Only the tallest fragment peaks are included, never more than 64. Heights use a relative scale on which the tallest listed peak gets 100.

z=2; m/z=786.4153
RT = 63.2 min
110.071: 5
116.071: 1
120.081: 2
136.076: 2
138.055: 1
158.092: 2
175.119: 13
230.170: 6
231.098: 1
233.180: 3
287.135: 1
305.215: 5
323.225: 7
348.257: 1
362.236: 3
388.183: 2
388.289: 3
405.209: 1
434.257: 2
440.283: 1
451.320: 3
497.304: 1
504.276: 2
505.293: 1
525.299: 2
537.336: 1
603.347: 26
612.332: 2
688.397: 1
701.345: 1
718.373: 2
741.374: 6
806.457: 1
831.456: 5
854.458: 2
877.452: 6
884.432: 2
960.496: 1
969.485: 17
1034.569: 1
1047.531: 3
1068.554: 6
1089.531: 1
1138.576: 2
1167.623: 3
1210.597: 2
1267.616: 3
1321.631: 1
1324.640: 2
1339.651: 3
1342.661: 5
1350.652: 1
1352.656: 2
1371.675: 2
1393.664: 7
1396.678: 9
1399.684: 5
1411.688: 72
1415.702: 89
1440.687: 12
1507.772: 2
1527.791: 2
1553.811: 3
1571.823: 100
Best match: [+304.2071]-GYSELDVVTER
Estimated confidence: confident, 99%
Other candidates: none close
Modified residues: a TMTpro tag on the N-terminus; Monoisotopic mass: 1570.8163 Da; Bonds covered: 9 of 10; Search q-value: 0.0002; Source protein: Spermatogenesis-associated protein 2 (Spata2, Q66HP6); Position in protein: 180-190; Measured neutral mass: 1570.816 Da
Peak assignments: 175.119 (y1), 405.209 (y3), 504.276 (y4), 603.347 (y5), 718.373 (y6), 831.456 (y7), 960.496 (y8), 1047.531 (y9), 1210.597 (y10), 362.236 (b1), 525.299 (b2), 612.332 (b3), 741.374 (b4), 854.458 (b5), 969.485 (b6), 1068.554 (b7), 1167.623 (b8), 158.092 (y1-NH3), 287.135 (y2-NH3), 388.183 (y3-NH3), 701.345 (y6-NH3), 497.304 (a2), 1571.823 (precursor), 136.076 (imm. Y), 305.215 (intact tag)

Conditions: Organism: Rattus norvegicus. Enzyme used for proteolysis: trypsin. MS/MS acquired on Q Exactive HF.